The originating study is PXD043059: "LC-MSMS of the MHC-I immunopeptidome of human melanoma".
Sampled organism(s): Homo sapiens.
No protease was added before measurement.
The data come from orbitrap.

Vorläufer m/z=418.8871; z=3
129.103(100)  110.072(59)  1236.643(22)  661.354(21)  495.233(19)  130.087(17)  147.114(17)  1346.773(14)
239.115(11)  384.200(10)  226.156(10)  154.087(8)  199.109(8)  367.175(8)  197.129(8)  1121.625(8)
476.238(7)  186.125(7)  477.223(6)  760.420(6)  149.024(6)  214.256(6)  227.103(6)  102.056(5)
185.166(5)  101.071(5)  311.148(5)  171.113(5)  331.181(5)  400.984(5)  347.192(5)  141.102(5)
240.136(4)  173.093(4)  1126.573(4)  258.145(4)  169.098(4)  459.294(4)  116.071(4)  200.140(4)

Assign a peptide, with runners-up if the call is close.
{"HTAGQVGKEAEK": "very strong, 99%"}

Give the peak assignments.
Imm-Q (101.071); Imm-E (102.056); Imm-H (110.072); y1-H2O (129.103); y1-NH3 (130.087); y1 (147.114); TA internal (173.093); GK internal (186.125); b2 (239.115); y2-H2O (258.145); y6++ (331.181); y3 (347.192); b4 (367.175); y4 (476.238); b5-H2O (477.223); b5 (495.233); y6 (661.354); y7 (760.420)

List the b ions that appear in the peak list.
b2, b4 and b5.

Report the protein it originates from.
Suprabasin (SBSN, Q6UWP8), residues 284 to 295.

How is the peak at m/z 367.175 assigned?
What appears at m/z 367.175 is b4, namely the first 4 residues (HTAG), charge 1+.